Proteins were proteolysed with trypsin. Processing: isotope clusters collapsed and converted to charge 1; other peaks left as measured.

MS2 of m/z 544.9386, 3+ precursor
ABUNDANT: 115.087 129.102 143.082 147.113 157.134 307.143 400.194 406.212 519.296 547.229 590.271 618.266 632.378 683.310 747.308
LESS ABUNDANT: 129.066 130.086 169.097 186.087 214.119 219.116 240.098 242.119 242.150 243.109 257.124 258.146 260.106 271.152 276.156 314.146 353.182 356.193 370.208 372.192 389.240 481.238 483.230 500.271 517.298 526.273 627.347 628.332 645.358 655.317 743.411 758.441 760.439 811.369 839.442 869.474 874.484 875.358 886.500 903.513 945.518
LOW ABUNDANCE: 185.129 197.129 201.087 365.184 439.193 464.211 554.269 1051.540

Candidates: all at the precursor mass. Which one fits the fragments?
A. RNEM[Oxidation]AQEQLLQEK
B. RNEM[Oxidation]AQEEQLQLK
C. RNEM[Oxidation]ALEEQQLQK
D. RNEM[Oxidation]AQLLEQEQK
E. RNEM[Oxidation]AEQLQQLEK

E, namely RNEM[Oxidation]AEQLQQLEK.

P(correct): 0.99
Interpreted peaks:
ion	m/z
b4	547.23
b5	618.27
y1	147.11
b6-CH4SO	683.31
b3	400.19
b6	747.31
a5	590.27
y1-H2O	129.10
y1-NH3	130.09
y6	758.44
y5-NH3	628.33
b2	271.15
y5	645.36
y7-NH3	869.47
y3	389.24
y2-H2O	258.15
y4-NH3	500.27
y2	276.16
int. QLQ	370.21
y4	517.30
y7	886.50
b4-CH4SO	483.23
b7-CH4SO	811.37
y5-H2O	627.35
b5-CH4SO	554.27